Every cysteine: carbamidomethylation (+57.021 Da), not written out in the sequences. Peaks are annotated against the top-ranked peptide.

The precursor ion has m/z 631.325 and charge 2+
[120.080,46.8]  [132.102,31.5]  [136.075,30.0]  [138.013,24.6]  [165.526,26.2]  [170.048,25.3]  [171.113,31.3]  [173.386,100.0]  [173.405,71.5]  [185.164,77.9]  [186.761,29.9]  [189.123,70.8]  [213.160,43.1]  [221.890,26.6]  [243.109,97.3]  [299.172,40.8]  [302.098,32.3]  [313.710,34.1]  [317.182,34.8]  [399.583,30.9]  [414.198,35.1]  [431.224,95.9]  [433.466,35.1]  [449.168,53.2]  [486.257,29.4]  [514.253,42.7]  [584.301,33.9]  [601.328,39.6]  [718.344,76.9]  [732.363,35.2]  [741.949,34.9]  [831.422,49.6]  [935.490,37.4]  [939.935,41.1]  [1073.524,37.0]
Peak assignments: imm. F at 120.080 | y1 at 132.102 | y2-H2O at 171.113 | a2 at 185.164 | y2 at 189.123 | b2 at 213.160 | int NQ at 243.109 | y3-H2O at 299.172 | int DDA at 302.098 | y3 at 317.182 | y4-NH3 at 414.198 | y4 at 431.224 | int DDAF at 449.168 | a5 at 486.257 | b5 at 514.253 | y6-NH3 at 584.301 | y6 at 601.328 | b7 at 718.344 | b8 at 831.422 | b10 at 1073.524
Possible sequences:
1. VLDDAFGINQGL (confidence 0.99)
Mods: none
Molecular formula: C56H88N14O19
Calculated monoisotopic mass: 1260.6350 Da
Matched intensity: 63%
Source protein: Glyceraldehyde-3-phosphate dehydrogenase 2 (gap2, A0A0D8FX59)
Position in protein: 164-175
Neutral mass: 1260.635 Da
Termini: one end was not made by the enzyme
Stretches of unproven order: V1-L2, D3-A5

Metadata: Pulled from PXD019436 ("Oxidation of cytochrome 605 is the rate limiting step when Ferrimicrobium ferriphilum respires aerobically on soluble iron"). Organism of origin: Ferrimicrobium acidiphilum DSM 19497. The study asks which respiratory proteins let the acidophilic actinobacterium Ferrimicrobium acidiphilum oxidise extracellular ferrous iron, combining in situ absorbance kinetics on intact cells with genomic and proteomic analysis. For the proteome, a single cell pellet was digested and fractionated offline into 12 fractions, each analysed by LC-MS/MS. The sample: run type: fraction series; strain: DSM 19497; material: cells; fraction: basic reverse phase fraction 10. Protein cleavage by trypsin. Fragmentation by HCD; spectra measured on Orbitrap Fusion.